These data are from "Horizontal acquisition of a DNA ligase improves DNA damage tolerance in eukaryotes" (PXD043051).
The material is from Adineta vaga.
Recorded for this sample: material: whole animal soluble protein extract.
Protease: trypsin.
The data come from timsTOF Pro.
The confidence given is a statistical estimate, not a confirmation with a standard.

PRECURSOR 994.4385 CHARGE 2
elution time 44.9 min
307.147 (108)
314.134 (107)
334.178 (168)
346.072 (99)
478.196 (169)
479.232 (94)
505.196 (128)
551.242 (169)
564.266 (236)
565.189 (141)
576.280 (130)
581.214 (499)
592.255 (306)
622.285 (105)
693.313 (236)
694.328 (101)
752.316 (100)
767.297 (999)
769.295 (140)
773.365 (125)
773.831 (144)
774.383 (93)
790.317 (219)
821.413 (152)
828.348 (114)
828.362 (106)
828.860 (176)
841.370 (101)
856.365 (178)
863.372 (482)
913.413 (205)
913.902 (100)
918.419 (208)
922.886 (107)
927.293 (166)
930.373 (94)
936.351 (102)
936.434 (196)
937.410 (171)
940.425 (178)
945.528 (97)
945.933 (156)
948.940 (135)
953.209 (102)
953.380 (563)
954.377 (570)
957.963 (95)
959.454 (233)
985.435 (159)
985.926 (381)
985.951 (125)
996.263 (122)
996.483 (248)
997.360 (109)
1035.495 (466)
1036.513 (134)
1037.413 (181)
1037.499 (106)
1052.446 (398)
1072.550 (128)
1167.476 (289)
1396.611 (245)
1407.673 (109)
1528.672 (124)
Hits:
  YVAEETKDVWWC[Carbamidomethyl]NC[Carbamidomethyl]K (near certain, 99%)
Modifications: carbamidomethylation on C12 and carbamidomethylation on C14; Formula: C88H126N22O27S2; Calculated monoisotopic mass: 1986.8604 Da; Precursor error: +1.0 ppm; Bond coverage: 10 of 14
Peak labels: 307.147 y2 +C[Carbamidomethyl]K, 581.214 y4 +C[Carbamidomethyl]N, 767.297 y5 +W, 953.380 y6 +W, 1052.446 y7 +V, 1167.476 y8 +D, 1396.611 y10 +TK, 863.372 y13²⁺ +AEE, 334.178 b3 +YVA, 592.255 b5 +EE, 693.313 b6 +T, 821.413 b7 +K, 936.434 b8 +D, 1035.495 b9 +V, 1407.673 b11 +WW, 841.370 b13²⁺ +C[Carbamidomethyl]N, 936.351 y6-NH3, 918.419 b8-H2O, 564.266 a5, 985.435 precursor-H2O²⁺, 985.926 precursor-NH3²⁺, 954.377 y6 isotope